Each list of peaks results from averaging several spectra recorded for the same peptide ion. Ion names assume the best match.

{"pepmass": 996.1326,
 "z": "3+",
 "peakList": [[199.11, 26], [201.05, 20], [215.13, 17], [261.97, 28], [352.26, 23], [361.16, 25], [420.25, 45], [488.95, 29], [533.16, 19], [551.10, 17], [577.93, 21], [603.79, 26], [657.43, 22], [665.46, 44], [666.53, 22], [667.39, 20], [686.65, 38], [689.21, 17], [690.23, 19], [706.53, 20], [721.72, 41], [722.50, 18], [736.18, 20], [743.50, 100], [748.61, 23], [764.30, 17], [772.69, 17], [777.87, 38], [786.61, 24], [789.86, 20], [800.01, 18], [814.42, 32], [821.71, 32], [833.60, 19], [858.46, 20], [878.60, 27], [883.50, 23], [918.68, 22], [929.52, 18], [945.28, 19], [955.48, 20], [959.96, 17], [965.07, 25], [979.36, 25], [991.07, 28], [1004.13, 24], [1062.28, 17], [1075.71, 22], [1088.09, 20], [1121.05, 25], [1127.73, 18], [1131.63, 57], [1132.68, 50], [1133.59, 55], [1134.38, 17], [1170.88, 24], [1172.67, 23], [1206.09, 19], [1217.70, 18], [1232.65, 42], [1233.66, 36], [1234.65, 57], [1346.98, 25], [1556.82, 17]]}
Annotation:
m/z 420.25: y4
m/z 743.50: y7
m/z 858.46: y8
m/z 1131.63: y11
m/z 1232.65: y12
m/z 352.26: b3
m/z 665.46: b6
m/z 883.50: b8
m/z 721.72: b13^2
m/z 821.71: b15^2
m/z 800.01: y16-18^2
m/z 666.53: b6 M+1
m/z 1132.68: y11 M+1
m/z 1233.66: y12 M+1
Best hit: DHVSILAM(+15.99)NEDEAEALTGESDPLLASDK
Estimated probability: 99%
Elemental formula: C124H200N32O51S
Protein match: Guanosine-inosine kinase (gsk, P0AEW6)
Residues: 246-273
Order not shown by the fragments: D1-V3, S4-L6, A7-M8, N9-A13, E14-A15, G18-S20, P22-L24, A25-K28

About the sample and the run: The sample material stems from Escherichia coli. The fragmentation method was HCD. Fragment tolerance: 0.5 m/z.